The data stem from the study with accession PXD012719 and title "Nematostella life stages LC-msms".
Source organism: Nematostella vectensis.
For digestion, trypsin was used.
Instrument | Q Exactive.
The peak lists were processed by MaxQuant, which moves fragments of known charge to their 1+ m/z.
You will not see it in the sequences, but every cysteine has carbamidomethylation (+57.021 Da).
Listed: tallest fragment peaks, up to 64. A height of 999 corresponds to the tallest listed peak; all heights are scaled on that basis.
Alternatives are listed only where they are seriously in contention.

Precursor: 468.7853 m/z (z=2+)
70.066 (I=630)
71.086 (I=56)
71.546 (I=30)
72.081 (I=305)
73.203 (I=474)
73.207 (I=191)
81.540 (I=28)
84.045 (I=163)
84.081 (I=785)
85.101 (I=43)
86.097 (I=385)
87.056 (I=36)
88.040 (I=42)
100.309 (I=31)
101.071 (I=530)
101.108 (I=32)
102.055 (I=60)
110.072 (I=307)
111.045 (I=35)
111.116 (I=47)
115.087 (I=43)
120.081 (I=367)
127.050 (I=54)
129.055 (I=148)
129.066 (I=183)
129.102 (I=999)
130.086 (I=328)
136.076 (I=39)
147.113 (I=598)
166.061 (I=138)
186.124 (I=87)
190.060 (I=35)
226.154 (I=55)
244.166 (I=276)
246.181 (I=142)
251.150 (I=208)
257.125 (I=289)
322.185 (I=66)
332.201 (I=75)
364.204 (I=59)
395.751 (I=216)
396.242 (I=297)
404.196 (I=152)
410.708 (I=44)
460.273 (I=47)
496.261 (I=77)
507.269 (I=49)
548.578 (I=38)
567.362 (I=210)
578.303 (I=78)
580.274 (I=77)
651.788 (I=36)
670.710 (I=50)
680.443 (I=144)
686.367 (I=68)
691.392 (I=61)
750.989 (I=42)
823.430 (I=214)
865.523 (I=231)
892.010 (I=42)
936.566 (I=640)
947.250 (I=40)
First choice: AGQIHAIVK [99%]
Mods: none
Explained intensity: 61%
Precursor neutral mass: 935.556 Da
Order not shown by the fragments: none
Annotated peaks: 72.081 (immonium V); 84.045 (immonium Q-NH3); 84.081 (immonium K-NH3); 86.097 (immonium L/I); 101.071 (a2); 101.108 (immonium K); 110.072 (immonium H); 129.066 (b2); 129.102 (y1-H2O); 130.086 (y1-NH3); 147.113 (y1); 246.181 (y2); 257.125 (b3); 322.185 (int IHA); 396.242 (y7-NH3++); 460.273 (parent-NH3++); 507.269 (b5); 567.362 (y5); 578.303 (b6); 680.443 (y6); 691.392 (b7); 865.523 (y8); 936.566 (parent)